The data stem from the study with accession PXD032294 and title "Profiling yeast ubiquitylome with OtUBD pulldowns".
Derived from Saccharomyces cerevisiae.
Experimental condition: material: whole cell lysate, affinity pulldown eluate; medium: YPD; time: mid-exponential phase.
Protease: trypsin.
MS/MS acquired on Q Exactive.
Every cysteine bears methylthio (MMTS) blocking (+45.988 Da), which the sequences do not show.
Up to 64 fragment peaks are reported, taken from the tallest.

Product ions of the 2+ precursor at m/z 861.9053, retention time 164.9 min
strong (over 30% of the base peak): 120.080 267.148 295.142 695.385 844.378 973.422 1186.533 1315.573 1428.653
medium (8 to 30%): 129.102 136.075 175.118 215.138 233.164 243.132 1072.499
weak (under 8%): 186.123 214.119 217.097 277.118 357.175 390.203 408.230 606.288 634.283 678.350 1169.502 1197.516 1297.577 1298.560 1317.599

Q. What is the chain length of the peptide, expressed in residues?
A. Residues: 13.

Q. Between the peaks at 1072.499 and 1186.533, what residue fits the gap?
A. The observed gap, 114.034, agrees with the residue mass of asparagine (N), 114.043.

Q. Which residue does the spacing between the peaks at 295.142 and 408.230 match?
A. The gap equals 113.088 and corresponds to leucine or isoleucine (L/I), which has a residue mass of 113.084.

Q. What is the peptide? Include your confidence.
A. {"FFLENVECPFYLR": 0.99}

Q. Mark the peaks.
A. 175.118 y1, 695.385 y5, 844.378 y6, 973.422 y7, 1072.499 y8, 1186.533 y9, 1315.573 y10, 1428.653 y11, 295.142 b2, 408.230 b3, 678.350 y5-17, 1169.502 y9-17, 1297.577 y10-18, 1298.560 y10-17, 634.283 b5-17, 267.148 a2, 186.123 NV-28 internal, 214.119 NV internal, 215.138 LE-28 internal, 243.132 LE internal, 357.175 LEN internal, 390.203 FLE internal, 120.080 imm. F, 136.075 imm. Y

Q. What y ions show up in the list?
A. y1, y5, y6, y7, y8, y9, y10 and y11.

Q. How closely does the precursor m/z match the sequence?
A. +0.9 ppm, based on a calculated m/z of 861.9046.